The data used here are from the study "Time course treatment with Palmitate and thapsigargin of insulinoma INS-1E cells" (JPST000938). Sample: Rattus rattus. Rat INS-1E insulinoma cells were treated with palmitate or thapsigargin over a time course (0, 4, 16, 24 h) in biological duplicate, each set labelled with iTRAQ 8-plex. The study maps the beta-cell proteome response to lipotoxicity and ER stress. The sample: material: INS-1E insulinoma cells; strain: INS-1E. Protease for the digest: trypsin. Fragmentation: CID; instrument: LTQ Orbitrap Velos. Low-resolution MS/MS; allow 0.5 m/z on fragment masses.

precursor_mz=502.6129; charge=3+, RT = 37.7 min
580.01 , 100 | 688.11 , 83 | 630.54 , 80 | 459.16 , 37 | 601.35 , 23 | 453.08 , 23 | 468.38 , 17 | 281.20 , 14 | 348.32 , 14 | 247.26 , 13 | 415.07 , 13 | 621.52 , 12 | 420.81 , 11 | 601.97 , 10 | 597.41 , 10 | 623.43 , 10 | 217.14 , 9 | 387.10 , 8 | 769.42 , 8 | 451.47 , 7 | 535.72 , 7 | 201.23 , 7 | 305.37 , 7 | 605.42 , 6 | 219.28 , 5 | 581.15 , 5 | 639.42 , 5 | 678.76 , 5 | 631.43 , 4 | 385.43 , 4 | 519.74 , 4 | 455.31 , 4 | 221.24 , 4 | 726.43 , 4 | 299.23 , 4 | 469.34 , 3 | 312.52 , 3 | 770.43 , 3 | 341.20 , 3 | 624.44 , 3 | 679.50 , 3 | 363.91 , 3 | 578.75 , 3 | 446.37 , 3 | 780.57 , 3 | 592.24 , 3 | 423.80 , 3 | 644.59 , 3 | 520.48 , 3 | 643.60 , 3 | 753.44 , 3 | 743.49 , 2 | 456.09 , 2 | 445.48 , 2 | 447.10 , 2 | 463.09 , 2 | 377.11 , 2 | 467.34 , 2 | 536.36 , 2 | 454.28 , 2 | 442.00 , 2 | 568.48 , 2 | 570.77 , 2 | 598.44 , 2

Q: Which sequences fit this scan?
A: (itraq8)-YEEK(itraq8)TDL - confident

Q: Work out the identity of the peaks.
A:
y2 247.26
y3 348.32
b1 468.38
b1 iso1 469.34
b4++ 580.01
b2 597.41
b2 iso1 598.44
b5-H2O++ 621.52
b5++ 630.54
b6++ 688.11
b3 726.43
y4 780.57